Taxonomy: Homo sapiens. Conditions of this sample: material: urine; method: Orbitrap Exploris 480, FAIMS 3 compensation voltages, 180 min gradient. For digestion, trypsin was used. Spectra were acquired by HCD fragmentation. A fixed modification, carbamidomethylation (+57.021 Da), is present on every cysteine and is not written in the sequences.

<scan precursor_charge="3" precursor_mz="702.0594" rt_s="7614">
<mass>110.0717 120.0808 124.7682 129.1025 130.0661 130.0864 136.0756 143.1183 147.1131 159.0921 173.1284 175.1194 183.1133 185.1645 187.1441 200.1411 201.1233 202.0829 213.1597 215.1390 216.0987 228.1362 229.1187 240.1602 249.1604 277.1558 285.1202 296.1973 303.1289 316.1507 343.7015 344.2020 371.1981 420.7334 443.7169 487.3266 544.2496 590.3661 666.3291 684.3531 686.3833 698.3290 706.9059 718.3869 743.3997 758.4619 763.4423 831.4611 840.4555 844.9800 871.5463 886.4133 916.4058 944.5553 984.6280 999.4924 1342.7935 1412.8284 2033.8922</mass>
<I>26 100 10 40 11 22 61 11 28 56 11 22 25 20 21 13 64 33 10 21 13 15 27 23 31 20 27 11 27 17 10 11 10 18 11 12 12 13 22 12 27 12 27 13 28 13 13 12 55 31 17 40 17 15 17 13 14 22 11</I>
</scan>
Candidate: SNTLYLADEIIIRDLNIK
Estimated confidence: very high
Modified residues: none
Elemental formula: C94H158N24O30
Mass error: -0.6 ppm
Cleavages seen: 10 of 17
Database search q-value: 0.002
Source protein: Uromodulin (UMOD, P07911)
Species: Homo sapiens
Termini: one end was not made by the enzyme
Order taken from the database: S1-N2, A7-I10, R13-D14, L15-I17
Fragment matches:
y1: 147.1131
y4: 487.3266
y6: 758.4619
y7: 871.5463
y8: 984.6280
y12: 1412.8284
y12²⁺: 706.9059
y13²⁺: 763.4423
y14²⁺: 844.9800
b2: 202.0829
b3: 303.1289
y1-H2O: 129.1025
y1-NH3: 130.0864
b3-H2O: 285.1202
b13-NH3²⁺: 743.3997
imm(Y): 136.0756